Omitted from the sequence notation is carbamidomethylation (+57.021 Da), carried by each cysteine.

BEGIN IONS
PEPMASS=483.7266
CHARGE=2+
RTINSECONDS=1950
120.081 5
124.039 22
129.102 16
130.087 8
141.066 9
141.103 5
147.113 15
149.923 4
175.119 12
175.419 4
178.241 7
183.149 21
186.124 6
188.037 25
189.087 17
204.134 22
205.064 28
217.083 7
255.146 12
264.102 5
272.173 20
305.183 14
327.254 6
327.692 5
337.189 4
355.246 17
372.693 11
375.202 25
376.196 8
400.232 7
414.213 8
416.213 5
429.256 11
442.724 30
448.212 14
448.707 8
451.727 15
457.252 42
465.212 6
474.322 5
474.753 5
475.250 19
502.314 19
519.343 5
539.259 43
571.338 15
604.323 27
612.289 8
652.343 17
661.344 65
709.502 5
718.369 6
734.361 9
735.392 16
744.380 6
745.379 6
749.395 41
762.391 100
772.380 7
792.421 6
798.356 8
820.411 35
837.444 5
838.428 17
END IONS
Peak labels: 175.119 [y1]; 272.173 [y2]; 400.232 [y3]; 457.252 [y4]; 604.323 [y5]; 661.344 [y6]; 762.391 [y7]; 205.064 [b2]; 255.146 [y2-NH3]; 744.380 [y7-H2O]; 372.693 [y7-H2O++]; 141.066 [b2-CH4SO]; 451.727 [p-CH4SO++]; 120.081 [F immonium]
Suggested sequence: GM[Oxidation]TGFGQPR 0.99
Mods: oxidation on M2; Chemical formula: C40H63N13O13S; Calculated monoisotopic mass: 965.4389 Da; Residues whose order the peaks leave open: G1-M2

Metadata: Species of origin: Caenorhabditis elegans. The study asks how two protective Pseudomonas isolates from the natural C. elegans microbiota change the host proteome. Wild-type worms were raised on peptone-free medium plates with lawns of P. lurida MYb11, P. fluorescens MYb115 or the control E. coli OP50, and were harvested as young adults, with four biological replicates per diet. The sample: material: whole body; genotype: wild type; treatment: Escherichia coli OP50 (control); time: 12 h post L4 (young adult); medium: peptone-free medium plates. The sample was digested using trypsin. MS instrument: Orbitrap Fusion Lumos | fragmentation: HCD.